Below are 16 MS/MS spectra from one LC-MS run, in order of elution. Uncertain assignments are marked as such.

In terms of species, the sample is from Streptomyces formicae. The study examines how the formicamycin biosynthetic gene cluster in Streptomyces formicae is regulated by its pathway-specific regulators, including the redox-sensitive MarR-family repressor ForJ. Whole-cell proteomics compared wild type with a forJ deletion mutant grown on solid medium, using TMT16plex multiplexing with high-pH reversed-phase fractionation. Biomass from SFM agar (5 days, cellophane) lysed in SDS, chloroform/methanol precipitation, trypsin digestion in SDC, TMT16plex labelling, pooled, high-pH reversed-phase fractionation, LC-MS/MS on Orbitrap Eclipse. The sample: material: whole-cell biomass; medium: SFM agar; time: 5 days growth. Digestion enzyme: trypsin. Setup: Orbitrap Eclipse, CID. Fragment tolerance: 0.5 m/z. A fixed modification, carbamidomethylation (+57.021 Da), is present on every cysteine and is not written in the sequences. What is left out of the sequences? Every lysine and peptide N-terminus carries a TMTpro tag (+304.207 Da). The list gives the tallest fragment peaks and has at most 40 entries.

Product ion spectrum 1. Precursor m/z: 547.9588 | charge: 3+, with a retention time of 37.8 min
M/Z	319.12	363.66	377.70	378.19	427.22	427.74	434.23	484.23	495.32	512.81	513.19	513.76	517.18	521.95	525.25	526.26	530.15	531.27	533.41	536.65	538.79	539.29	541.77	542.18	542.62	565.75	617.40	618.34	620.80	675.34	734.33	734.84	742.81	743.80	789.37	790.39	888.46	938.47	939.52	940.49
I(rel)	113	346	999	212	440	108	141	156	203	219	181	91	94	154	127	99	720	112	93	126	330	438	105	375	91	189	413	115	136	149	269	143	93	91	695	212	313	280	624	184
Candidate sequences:
* SPAGHVNGNTLDR (99%)
Error: -0.6 ppm; Intensity explained: 41%; Backbone bonds with an ion: 8 of 12; Source protein: Gluconolactonase (KY5_7883c, A0A291QMF2)
Ions assigned:
675.34	y6
789.37	y7
888.46	y8
541.77	y10^2
617.40	b4
377.70	b5^2
427.22	b6^2
484.23	b7^2
512.81	b8^2
620.80	b10^2
734.33	b12^2
790.39	y7 M+1

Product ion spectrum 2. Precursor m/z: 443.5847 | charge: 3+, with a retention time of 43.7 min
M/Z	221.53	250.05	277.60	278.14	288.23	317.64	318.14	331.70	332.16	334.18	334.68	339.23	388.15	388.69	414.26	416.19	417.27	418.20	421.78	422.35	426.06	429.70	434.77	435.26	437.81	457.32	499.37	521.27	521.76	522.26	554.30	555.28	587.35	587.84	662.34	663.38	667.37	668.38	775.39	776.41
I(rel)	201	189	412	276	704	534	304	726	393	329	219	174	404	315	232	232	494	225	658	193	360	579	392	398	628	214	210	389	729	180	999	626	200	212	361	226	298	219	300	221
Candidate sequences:
* HGYLHELR (99%)
Error: +0.1 ppm; Intensity explained: 48%; Backbone bonds with an ion: 5 of 7
Ions assigned:
288.23	y2
417.27	y3
554.30	y4
667.37	y5
334.18	y5^2
416.19	y6^2
499.37	b2
250.05	b2^2
662.34	b3
331.70	b3^2
775.39	b4
388.15	b4^2
521.76	b6^2
414.26	a1
277.60	y4^2 or y6^3
437.81	p-H2O^3

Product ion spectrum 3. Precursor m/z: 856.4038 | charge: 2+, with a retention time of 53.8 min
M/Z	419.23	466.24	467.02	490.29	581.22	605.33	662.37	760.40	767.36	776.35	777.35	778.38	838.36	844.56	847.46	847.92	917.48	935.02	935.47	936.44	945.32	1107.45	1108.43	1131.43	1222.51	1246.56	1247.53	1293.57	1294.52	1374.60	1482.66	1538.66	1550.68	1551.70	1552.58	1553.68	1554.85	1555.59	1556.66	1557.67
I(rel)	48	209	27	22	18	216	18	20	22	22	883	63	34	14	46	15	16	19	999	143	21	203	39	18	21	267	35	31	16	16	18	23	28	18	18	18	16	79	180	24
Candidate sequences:
* NADGDPAWDGAYR (99%)
Error: +0.5 ppm; Intensity explained: 86%; Backbone bonds with an ion: 10 of 12; Source protein: Peptidase S8/S53 domain-containing protein (KY5_3092, A0A291Q8I4)
Ions assigned:
466.24	y4
581.22	y5
767.36	y6
838.36	y7
935.47	y8
1107.45	y10
1222.51	y11
1293.57	y12
419.23	b1
490.29	b2
605.33	b3
662.37	b4
777.35	b5
945.32	b7
1246.56	b9
1374.60	b11
760.40	b5-NH3
847.46	p-H2O^2
778.38	b5 M+1
936.44	y8 M+1
1108.43	y10 M+1
1247.53	b9 M+1
1294.52	y12 M+1

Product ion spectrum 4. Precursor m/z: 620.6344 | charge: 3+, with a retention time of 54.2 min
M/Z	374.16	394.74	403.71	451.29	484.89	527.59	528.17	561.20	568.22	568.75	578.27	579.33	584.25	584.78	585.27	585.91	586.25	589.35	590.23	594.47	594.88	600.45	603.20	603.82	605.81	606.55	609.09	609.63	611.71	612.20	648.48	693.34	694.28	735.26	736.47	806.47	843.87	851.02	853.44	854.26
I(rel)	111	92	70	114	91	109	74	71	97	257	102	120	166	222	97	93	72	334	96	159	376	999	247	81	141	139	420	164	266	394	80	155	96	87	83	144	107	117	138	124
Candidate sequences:
* ELTSASNCDGFQAR (90%)
Error: +0.5 ppm; Intensity explained: 18%; Backbone bonds with an ion: 6 of 13; Source protein: Serine--tRNA ligase (serS, A0ABY3X2E1)
Ions assigned:
374.16	y3
578.27	y5
693.34	y6
853.44	y7
528.17	y9^2
806.47	b5
403.71	b5^2
584.78	b8^2
843.87	b13^2
561.20	y5-NH3
648.48	b3 or y12-H2O^2

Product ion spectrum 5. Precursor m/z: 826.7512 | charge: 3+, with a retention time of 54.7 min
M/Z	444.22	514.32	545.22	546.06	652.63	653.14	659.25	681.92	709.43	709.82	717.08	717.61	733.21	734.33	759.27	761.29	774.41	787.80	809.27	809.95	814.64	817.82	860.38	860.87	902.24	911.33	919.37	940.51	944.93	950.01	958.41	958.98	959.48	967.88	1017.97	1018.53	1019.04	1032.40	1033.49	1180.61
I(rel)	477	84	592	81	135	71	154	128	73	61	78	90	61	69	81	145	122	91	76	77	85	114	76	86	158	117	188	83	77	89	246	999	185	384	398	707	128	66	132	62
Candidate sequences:
* VSVATDGAQGDGASAGATITPDGR (60%)
* another sequence or form (40%)
Ions assigned:
444.22	y4
545.22	y5
759.27	y7
958.41	y10
944.93	y21^2
681.92	b12^2
717.61	b13^2
761.29	b14^2
860.87	b17^2
911.33	b18^2
967.88	b19^2
1017.97	b20^2
940.51	y10-H2O
546.06	y5 M+1

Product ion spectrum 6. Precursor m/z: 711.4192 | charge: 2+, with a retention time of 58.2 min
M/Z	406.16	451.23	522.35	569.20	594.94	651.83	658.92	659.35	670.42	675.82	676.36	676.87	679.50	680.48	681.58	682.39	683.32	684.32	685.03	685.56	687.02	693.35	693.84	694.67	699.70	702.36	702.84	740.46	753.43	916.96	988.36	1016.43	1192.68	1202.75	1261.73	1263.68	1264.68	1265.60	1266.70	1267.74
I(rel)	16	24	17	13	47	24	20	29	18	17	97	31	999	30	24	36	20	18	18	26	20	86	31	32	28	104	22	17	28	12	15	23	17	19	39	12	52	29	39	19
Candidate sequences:
* TYLAM[Oxidation]AK (90%)
Error: -0.5 ppm; Intensity explained: 12%; Backbone bonds with an ion: 5 of 6
Ions assigned:
451.23	y1
522.35	y2
1016.43	y6
682.39	b3
753.43	b4
702.36	p-H2O^2
683.32	b3 M+1

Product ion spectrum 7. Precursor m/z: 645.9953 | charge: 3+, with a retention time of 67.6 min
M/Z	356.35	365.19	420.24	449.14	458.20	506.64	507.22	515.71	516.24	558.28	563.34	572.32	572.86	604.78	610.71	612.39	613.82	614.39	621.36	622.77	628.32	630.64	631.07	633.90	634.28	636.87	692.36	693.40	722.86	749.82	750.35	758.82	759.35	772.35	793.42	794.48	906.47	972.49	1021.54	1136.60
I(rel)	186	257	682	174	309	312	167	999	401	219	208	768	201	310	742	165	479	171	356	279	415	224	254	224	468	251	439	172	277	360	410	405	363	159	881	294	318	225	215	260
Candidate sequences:
* DAHTADDLTAEVFAR (99%)
Error: -0.9 ppm; Intensity explained: 63%; Backbone bonds with an ion: 11 of 14
Ions assigned:
621.36	y5
692.36	y6
793.42	y7
906.47	y8
1021.54	y9
1136.60	y10
604.78	y11^2
758.82	y14^2
420.24	b1
628.32	b3
365.19	b4^2
458.20	b6^2
515.71	b7^2
572.32	b8^2
622.77	b9^2
722.86	b11^2
772.35	b12^2
563.34	b8-H2O^2
613.82	b9-H2O^2
506.64	y14^3 or b7-H2O^2
693.40	y6 M+1
794.48	y7 M+1

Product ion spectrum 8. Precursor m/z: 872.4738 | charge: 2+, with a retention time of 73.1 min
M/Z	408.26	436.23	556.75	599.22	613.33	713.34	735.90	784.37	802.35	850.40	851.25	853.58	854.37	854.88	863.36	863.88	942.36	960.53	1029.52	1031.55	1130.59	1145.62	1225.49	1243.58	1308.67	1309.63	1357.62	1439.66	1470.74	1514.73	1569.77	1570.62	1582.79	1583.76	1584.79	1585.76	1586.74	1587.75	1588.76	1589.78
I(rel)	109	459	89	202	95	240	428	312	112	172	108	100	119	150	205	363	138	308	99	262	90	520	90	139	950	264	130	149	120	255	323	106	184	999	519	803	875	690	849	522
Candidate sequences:
* MYNASASTLNLVR (99%)
Error: +1.2 ppm; Intensity explained: 42%; Backbone bonds with an ion: 11 of 12; Source protein: Phospho-2-dehydro-3-deoxyheptonate aldolase (KY5_2099c, A0A291Q6K7)
Ions assigned:
802.35	y7
960.53	y9
1031.55	y10
1145.62	y11
1308.67	y12
436.23	b1
599.22	b2
713.34	b3
784.37	b4
942.36	b6
1029.52	b7
1130.59	b8
1243.58	b9
1357.62	b10
1470.74	b11
1569.77	b12
854.37	b5-NH3
408.26	a1
863.88	p-H2O^2
1309.63	y12 M+1
1570.62	b12 M+1

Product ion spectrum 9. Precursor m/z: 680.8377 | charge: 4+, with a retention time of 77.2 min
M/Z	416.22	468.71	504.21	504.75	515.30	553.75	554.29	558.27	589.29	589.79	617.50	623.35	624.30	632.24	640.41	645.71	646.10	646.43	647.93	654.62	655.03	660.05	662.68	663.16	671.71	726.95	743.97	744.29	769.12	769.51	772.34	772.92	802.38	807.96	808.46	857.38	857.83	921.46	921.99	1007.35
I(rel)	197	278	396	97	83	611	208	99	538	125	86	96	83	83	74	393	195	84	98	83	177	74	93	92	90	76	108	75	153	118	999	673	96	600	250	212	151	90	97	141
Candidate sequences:
* GSGDEEGAVAGELEEARDEVVAAR (90%)
Error: -0.2 ppm; Intensity explained: 49%; Backbone bonds with an ion: 8 of 23; Source protein: Uncharacterized protein (KY5_1928c, A0A291Q612)
Ions assigned:
416.22	y4
515.30	y5
558.27	y10^2
743.97	y13^2
772.34	y14^2
807.96	y15^2
857.38	y16^2
921.46	y18^2
1007.35	b8
504.21	b8^2
553.75	b9^2
589.29	b10^2

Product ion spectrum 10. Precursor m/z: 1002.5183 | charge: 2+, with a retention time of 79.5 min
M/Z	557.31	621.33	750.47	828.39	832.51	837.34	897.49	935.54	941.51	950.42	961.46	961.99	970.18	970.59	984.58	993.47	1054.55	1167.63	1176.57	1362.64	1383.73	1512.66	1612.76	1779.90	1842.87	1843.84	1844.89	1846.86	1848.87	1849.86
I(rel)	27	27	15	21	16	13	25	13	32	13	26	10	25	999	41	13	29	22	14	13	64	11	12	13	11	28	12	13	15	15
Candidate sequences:
* SSYGEILLTDEM[Oxidation]LGR (90%)
Error: +0.7 ppm; Intensity explained: 12%; Backbone bonds with an ion: 5 of 14; Source protein: tRNA adenosine deaminase-associated protein (KY5_3925, A0A291QBV0)
Ions assigned:
621.33	y5
828.39	b5
941.51	b6
1054.55	b7
1167.63	b8
1383.73	b10

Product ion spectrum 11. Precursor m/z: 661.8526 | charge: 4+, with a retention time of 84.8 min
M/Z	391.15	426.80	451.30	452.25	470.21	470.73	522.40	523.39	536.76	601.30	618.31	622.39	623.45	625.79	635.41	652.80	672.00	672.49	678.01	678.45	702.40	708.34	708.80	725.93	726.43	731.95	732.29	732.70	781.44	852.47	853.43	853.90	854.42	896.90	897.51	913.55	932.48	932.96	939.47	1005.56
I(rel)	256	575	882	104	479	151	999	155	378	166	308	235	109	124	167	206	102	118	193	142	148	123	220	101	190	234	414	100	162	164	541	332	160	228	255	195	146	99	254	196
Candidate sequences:
* AAGGGYASPDVVNSALDCLAK (90%)
Error: -0.4 ppm; Intensity explained: 53%; Backbone bonds with an ion: 9 of 20; Source protein: chitinase (KY5_5135c, A0A291QFB6)
Ions assigned:
451.30	y1
522.40	y2
635.41	y3
853.43	y13^2
896.90	y14^2
932.48	y15^2
618.31	b5
781.44	b6
852.47	b7
939.47	b8
470.21	b8^2
625.79	b11^2
732.29	b13^2
1005.56	b18^2 or y6-H2O
452.25	y1 M+1
523.39	y2 M+1

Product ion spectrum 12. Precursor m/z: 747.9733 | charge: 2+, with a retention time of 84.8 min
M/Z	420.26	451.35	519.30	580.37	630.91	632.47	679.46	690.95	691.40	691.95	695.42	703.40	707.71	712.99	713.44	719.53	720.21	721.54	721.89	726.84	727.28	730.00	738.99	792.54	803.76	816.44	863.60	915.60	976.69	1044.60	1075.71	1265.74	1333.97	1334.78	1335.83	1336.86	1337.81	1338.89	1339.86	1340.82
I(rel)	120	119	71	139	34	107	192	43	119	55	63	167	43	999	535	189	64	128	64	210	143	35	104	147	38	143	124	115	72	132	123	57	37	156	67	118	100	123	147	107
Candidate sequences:
* DVLAIVEK (99%)
Error: +0.4 ppm; Intensity explained: 34%; Backbone bonds with an ion: 7 of 7; Source protein: Co-chaperonin GroES (groES, A0A291QE72)
Ions assigned:
451.35	y1
580.37	y2
679.46	y3
792.54	y4
863.60	y5
976.69	y6
1075.71	y7
420.26	b1
519.30	b2
632.47	b3
703.40	b4
816.44	b5
915.60	b6
1044.60	b7
738.99	p-H2O^2

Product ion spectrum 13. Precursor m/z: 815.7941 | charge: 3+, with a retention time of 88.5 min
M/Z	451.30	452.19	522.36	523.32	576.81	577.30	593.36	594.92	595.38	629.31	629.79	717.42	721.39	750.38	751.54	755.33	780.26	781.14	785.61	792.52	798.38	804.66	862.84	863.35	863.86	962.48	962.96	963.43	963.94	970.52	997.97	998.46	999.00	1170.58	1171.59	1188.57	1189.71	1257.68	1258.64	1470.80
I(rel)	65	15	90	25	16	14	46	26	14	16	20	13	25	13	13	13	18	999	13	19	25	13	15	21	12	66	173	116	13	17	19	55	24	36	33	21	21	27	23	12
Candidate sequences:
* AVAGFGYSISPADLAQAAK (99%)
Error: +1.8 ppm; Intensity explained: 30%; Backbone bonds with an ion: 8 of 18; Source protein: Carbon starvation protein A (KY5_5357c, A0A291QG06)
Ions assigned:
451.30	y1
522.36	y2
593.36	y3
721.39	y4
1188.57	y9
594.92	y9^2
750.38	b5
970.52	b7
1170.58	b9
1257.68	b10
962.96	b17^2
998.46	b18^2
452.19	y1 M+1
523.32	y2 M+1
1171.59	b9 M+1

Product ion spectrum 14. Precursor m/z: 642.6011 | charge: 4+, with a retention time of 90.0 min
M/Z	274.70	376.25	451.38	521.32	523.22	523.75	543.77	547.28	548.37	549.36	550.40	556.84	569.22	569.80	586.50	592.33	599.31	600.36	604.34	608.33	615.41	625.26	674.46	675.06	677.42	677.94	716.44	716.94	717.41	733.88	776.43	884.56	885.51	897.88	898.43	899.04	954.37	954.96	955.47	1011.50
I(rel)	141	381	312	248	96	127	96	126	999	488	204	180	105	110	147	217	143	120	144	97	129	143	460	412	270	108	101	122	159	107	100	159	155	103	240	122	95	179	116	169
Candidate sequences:
* EIGPDCCPVVAYGALLPK (90%)
Error: -1.2 ppm; Intensity explained: 34%; Backbone bonds with an ion: 6 of 17; Source protein: Methionyl-tRNA formyltransferase (fmt, A0A291Q3C6)
Ions assigned:
451.38	y1
548.37	y2
1011.50	y16^2
547.28	b2
604.34	b3
897.88	b14^2
954.37	b15^2
884.56	y6-H2O
716.44	y11^2 or b10^2
549.36	y2 M+1

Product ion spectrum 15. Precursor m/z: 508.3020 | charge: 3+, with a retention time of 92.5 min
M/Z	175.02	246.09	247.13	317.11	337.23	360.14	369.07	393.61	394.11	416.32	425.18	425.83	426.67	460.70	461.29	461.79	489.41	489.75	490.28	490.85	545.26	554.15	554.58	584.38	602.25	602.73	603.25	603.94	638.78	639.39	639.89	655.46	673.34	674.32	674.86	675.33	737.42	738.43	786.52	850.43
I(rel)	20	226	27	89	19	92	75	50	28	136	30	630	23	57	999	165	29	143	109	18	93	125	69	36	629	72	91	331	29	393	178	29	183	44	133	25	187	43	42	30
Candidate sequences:
* IFTALAGEVAAR (99%)
Error: +0.1 ppm; Intensity explained: 79%; Backbone bonds with an ion: 8 of 11; Source protein: D-3-phosphoglycerate dehydrogenase (KY5_5674, A0A291QGG2)
Ions assigned:
175.02	y1
246.09	y2
317.11	y3
416.32	y4
545.26	y5
602.25	y6
673.34	y7
786.52	y8
393.61	y8^2
737.42	b4
850.43	b5
425.83	b5^2
461.29	b6^2
489.75	b7^2
554.15	b8^2
603.94	b9^2
639.39	b10^2
674.86	b11^2
674.32	y7 M+1
738.43	b4 M+1

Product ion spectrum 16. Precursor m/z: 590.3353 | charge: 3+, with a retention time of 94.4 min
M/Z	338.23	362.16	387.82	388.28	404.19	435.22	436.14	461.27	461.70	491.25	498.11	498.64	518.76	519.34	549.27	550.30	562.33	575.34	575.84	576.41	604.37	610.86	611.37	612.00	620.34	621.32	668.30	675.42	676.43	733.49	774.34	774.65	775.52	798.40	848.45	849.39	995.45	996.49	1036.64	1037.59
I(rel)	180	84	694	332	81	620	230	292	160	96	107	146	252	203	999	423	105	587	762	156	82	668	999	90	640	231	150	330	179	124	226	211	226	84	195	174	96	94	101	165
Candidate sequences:
* VSIAVFDLANPYR (99%)
Error: -0.2 ppm; Intensity explained: 66%; Backbone bonds with an ion: 11 of 12; Source protein: Putative oxidoreductase (KY5_6139, A0A291QI11)
Ions assigned:
338.23	y2
435.22	y3
549.27	y4
620.34	y5
733.49	y6
848.45	y7
995.45	y8
498.64	y8^2
404.19	b1
491.25	b2
604.37	b3
675.42	b4
774.65	b5
387.82	b5^2
461.27	b6^2
1036.64	b7
518.76	b7^2
575.84	b8^2
610.86	b9^2
436.14	y3 M+1
550.30	y4 M+1
621.32	y5 M+1
676.43	b4 M+1